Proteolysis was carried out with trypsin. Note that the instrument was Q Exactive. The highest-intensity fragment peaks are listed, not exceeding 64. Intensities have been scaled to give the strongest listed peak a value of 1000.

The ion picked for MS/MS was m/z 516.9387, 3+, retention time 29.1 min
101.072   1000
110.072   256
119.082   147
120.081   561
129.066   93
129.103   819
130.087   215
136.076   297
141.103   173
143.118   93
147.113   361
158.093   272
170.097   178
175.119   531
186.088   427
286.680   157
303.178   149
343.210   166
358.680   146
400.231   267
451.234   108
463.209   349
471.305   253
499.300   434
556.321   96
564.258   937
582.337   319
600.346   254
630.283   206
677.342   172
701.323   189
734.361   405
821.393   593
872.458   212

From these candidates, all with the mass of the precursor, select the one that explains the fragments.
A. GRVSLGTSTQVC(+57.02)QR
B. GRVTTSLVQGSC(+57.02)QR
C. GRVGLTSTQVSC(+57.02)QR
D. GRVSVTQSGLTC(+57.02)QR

D fits best. Count the b and y ions that match: 4 for A, 3 for B, 3 for C and 11 for D.

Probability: 99%
Peak assignments:
101.072  imm(Q)
158.093  y1-17
175.119  y1
303.178  y2
343.210  int(RVS)
358.680  y6-18^2+
400.231  b4
463.209  y3
471.305  a5
499.300  b5
564.258  y4
582.337  b6-18
600.346  b6
677.342  y5
734.361  y6
821.393  y7
872.458  b9